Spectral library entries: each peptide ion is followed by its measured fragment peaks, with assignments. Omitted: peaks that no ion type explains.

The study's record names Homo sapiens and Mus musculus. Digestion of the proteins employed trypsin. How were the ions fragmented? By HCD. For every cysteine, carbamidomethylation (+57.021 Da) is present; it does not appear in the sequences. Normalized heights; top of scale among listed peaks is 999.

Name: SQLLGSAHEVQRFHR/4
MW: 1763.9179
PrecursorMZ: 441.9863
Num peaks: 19
110.07 94 imm(H)
120.08 48 imm(F)
158.09 48 y1-NH3+
175.12 335 y1+
199.07 54 b2-NH3+
216.10 327 b2+
329.18 34 b3+
370.20 91 y8+++
421.74 45 y6++
422.89 61 y10+++
479.59 124 y12+++
486.26 137 y7++
546.28 38 y8-NH3++
554.79 180 y8++
590.31 126 y9++
633.83 118 y10++
653.82 128 y11-NH3++
662.34 999 y11++
718.88 302 y12++
P(correct): 99%

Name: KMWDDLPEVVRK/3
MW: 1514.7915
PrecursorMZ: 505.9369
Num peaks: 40
129.10 420 y1-H2O+
130.09 39 y1-NH3+
147.11 78 y1+
159.09 91 imm(W)
199.11 122 PE-CO internal
201.12 55 DL-CO internal
227.10 137 PE internal
229.12 37 DL internal
251.18 55 y4++
260.14 40 b2+
290.13 63 MW-CO internal
303.21 36 y2+
318.13 41 MW internal
326.17 31 DLP internal
355.22 29 y6-H2O++
364.23 844 y6++
402.28 163 y3+
417.14 108 WDD internal
420.77 37 y7++
446.22 46 b3+
501.35 367 y4+
530.22 52 WDDL internal
548.18 60 MWDD internal
561.25 114 b4+
581.34 33 PEVVR internal
612.38 74 y5-H2O+
628.83 53 y10++
630.39 536 y5+
658.26 76 b5-H2O+
659.25 94 b5-NH3+
676.28 630 b5+
727.45 999 y6+
761.36 70 a6+
771.35 41 b6-H2O+
772.34 41 b6-NH3+
789.36 383 b6+
840.53 32 y7+
955.56 43 y8+
1015.45 40 b8+
1070.58 55 y9+
P(correct): 99%

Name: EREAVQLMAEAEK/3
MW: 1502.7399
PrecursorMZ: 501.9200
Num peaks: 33
129.10 203 y1-H2O+
130.09 116 y1-NH3+
147.11 238 y1+
175.09 62 MA-CO internal
201.09 190 EA internal
203.08 65 MA internal
228.13 79 VQ internal
258.14 119 y2-H2O+
272.12 108 AEA internal
276.16 146 y2+
332.13 93 MAE internal
339.66 69 y6++
347.19 299 y3+
357.18 200 b6++
403.16 72 MAEA internal
415.19 73 b3+
451.23 108 y8-H2O++
468.22 134 b4-H2O+
476.23 221 y4+
486.23 741 b4+
547.27 835 y5+
557.30 279 a5+
567.29 92 b5-H2O+
585.30 999 b5+
678.31 898 y6+
685.36 114 a6+
713.36 946 b6+
791.40 643 y7+
798.45 199 a7+
809.41 82 b7-NH3+
826.44 386 b7+
902.43 214 y8-NH3+
919.45 85 y8+
P(correct): 99%